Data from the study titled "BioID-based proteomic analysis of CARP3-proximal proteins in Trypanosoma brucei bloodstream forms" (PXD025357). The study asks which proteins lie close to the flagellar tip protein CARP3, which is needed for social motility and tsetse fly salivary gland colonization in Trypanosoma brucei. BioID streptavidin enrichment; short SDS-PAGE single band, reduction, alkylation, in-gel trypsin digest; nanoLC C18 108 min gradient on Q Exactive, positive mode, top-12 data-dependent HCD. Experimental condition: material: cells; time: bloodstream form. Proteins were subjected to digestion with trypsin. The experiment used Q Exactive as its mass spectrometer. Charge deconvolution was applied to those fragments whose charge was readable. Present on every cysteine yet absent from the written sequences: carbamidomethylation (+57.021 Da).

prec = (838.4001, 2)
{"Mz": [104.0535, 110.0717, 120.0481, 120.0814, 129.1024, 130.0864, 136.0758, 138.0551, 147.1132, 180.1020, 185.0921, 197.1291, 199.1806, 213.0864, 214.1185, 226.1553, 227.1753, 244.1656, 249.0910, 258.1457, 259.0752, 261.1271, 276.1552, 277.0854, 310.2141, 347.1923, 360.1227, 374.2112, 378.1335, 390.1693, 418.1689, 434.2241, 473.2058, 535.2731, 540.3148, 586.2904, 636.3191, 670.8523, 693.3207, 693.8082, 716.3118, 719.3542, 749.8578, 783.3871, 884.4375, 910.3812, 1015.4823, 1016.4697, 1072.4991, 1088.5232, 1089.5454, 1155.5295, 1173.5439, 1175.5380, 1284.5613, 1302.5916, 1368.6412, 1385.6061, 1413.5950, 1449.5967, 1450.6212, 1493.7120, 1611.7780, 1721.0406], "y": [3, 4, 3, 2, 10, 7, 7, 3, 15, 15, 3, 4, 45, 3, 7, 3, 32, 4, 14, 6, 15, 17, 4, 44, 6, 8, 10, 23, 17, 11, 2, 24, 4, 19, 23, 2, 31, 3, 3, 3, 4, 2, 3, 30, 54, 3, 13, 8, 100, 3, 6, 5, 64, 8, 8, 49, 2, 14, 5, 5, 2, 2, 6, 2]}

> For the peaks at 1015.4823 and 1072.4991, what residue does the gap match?
The gap equals 57.0168 and corresponds to glycine (G), which has a residue mass of 57.0215.

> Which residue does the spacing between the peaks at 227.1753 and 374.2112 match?
The peaks are 147.0359 apart, matching methionine (M) with oxidation with residue mass 147.0354.

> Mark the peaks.
147.1132: y1; 276.1552: y2; 347.1923: y3; 434.2241: y4; 535.2731: y5; 636.3191: y6; 783.3871: y7; 884.4375: y8; 1015.4823: y9; 1072.4991: y10; 1173.5439: y11; 1302.5916: y12; 227.1753: b2; 374.2112: b3; 129.1024: y1-H2O; 130.0864: y1-NH3; 258.1457: y2-H2O; 1155.5295: y11-H2O; 716.3118: y13-H2O(2+); 310.2141: b3-CH4SO; 586.2904: b5-H2O; 199.1806: a2; 249.0910: internal-M[+15.9949]E-CO; 259.0752: internal-M[+15.9949]E-H2O; 261.1271: internal-LM[+15.9949]; 277.0854: internal-M[+15.9949]E; 360.1227: internal-M[+15.9949]ET-H2O; 378.1335: internal-M[+15.9949]ET; 390.1693: internal-LM[+15.9949]E; 104.0535: imm(M); 120.0814: imm(F)

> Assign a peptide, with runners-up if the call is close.
1) ILM[+15.9949]ETGMTFTTSAEK, 0.99